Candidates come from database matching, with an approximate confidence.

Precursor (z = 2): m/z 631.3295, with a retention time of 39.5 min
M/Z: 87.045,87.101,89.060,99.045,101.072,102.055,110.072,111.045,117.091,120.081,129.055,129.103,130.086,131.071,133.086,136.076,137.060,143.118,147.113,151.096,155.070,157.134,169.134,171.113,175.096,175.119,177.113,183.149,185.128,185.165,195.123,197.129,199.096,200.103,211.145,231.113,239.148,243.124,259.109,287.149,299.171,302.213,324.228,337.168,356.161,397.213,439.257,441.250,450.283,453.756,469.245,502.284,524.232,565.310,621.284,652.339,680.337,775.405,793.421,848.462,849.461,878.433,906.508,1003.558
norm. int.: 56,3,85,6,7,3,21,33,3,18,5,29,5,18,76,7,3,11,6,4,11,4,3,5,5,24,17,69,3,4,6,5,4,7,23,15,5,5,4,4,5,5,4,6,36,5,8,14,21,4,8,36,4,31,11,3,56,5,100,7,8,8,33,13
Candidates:
- (pyro)-QFPILDDFKR	0.90
Calculated mass: 1260.6503 Da | Precursor error: -4.6 ppm | Intensity explained: 42% | Cleavages seen: 7 of 9 | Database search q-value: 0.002 | Observed mass: 1260.644 Da | Order not shown by the fragments: Q1-F2, F8-K9
Fragment assignments: 101.072 is imm. Q | 120.081 is imm. F | 175.119 is y1 | 231.113 is a2 | 259.109 is b2 | 324.228 is internal PIL | 356.161 is b3 | 397.213 is y6++ | 439.257 is internal PILD | 441.250 is a4 | 450.283 is y3 | 453.756 is y7++ | 469.245 is b4 | 502.284 is y8++ | 565.310 is y4 | 680.337 is y5 | 775.405 is y6-H2O | 793.421 is y6 | 906.508 is y7 | 1003.558 is y8

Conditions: Organism: Ursus arctos arctos. Recorded for this sample: material: blood plasma (EDTA); extract: 50K MWCO filter permeate. enzyme=trypsin. How were the spectra acquired? On Q Exactive HF, using HCD.